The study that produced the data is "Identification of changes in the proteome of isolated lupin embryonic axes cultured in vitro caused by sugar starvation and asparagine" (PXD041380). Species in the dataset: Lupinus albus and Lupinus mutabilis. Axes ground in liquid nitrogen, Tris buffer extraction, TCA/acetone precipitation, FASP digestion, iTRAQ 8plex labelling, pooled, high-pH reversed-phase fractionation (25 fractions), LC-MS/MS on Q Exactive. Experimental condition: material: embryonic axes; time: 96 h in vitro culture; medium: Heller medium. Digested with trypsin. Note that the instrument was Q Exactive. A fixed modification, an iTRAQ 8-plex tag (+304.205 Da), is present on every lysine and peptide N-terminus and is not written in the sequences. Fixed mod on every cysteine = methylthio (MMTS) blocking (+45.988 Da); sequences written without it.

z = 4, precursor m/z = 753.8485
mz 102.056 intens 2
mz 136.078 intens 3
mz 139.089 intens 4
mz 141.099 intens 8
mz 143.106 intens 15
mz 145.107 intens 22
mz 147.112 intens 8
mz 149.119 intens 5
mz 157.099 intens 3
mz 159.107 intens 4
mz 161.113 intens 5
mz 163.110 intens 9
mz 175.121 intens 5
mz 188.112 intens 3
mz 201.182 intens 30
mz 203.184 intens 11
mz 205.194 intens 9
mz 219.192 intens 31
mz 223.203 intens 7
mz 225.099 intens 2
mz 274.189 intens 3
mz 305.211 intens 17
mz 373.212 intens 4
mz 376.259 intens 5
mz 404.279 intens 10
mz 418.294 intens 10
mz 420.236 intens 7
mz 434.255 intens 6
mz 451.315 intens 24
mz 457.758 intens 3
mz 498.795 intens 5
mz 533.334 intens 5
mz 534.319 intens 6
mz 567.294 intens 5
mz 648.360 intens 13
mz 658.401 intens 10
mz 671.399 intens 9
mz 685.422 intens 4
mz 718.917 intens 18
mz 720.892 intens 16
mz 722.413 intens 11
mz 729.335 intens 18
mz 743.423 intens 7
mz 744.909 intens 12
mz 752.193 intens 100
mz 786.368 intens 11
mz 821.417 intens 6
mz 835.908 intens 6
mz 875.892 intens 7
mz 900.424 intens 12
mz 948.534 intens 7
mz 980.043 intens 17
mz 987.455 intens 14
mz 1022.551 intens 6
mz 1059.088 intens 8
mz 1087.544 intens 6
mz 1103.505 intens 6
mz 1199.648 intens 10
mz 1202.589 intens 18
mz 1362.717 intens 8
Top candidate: TQNPSEEATHGDVMSHSFGEGYATR 0.90
Chemical formula: C119[13C]7H190N37[15N]O46S
Theoretical neutral mass: 3011.3622 Da
Intensity explained: 16%
Backbone bonds with an ion: 9 of 24
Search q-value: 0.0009
From protein: Late embryogenesis abundant protein (LLUT_LOCUS12560, A0AAV1WQ83)
Location: 50-74
Observed mass: 3011.365 Da
Ion assignments: 305.211: whole tag, 987.455: y9, 648.360: b3, 900.424: y8, 786.368: b12^2+, 875.892: y16^2+, 534.319: b2, 835.908: b13^2+, 567.294: y5, 175.121: y1, 136.078: immonium Y, 102.056: immonium E